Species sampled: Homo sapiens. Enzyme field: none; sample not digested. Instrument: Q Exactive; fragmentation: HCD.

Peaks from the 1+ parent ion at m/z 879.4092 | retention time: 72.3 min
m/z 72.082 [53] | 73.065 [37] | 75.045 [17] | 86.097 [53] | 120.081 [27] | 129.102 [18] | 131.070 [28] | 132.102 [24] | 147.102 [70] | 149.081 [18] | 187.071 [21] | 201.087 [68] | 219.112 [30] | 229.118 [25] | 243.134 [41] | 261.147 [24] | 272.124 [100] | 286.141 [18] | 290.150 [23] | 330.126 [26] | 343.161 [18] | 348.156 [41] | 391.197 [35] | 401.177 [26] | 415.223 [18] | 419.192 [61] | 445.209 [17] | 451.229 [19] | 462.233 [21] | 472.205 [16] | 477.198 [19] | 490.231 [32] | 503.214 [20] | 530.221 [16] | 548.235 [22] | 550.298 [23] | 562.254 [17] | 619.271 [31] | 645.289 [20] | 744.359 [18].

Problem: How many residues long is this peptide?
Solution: 8 residues.

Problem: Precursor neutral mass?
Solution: 878.402 Da, which is the difference m/z − 1.00728 multiplied by 1.

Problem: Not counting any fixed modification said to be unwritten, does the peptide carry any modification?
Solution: No modifications to list.

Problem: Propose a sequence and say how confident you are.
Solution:
* AEAFAEEL (prob. 98%)

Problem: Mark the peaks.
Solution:
mz,ion
86.097,L/I immonium
120.081,F immonium
132.102,y1+
201.087,b2+
243.134,y2-H2O+
261.147,y2+
272.124,b3+
290.150,internal-AFA
348.156,internal-EAF
391.197,a4+
419.192,b4+
462.233,a5+
477.198,internal-FAEE
490.231,b5+
619.271,b6+

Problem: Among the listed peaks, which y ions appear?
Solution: y1 and y2.